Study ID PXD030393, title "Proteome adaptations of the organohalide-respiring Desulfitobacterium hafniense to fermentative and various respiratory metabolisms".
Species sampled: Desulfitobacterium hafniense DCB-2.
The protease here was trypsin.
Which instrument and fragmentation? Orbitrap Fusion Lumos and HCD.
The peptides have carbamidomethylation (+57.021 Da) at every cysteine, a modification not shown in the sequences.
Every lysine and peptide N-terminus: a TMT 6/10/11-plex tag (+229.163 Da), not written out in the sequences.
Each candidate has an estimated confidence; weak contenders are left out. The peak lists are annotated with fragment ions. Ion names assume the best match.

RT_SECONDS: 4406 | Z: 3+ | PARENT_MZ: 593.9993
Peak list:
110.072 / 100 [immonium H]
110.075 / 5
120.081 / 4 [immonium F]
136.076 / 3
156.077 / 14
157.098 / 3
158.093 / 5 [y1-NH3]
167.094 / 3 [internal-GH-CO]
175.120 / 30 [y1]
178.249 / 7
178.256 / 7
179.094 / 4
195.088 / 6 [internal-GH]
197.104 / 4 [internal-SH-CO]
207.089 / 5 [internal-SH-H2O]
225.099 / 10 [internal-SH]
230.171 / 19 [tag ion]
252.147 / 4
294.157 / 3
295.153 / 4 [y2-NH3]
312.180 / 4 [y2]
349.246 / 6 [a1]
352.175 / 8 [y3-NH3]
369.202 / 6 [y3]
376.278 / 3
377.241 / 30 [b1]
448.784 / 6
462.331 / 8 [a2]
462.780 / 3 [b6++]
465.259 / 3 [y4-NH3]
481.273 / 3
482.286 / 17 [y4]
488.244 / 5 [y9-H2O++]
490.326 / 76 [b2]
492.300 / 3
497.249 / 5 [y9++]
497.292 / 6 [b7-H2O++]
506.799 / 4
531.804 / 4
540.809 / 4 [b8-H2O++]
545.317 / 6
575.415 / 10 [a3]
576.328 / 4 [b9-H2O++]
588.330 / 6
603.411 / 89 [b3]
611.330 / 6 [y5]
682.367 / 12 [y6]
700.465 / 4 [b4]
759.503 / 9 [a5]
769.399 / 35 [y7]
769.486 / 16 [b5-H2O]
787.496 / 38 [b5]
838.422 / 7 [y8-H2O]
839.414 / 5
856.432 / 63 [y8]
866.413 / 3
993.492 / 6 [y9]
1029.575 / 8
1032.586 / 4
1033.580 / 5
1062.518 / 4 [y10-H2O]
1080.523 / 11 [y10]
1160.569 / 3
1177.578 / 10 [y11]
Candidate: FLIPSHSSAEIGHR (99%)
Mods: only the fixed ones
Elemental formula: C77[13C]4H127N22[15N]O22
Mass error: +7.3 ppm
Intensity explained: 86%
Bond coverage: 13 of 13
Measured neutral mass: 1778.976 Da
Cleavage: one end was not made by the enzyme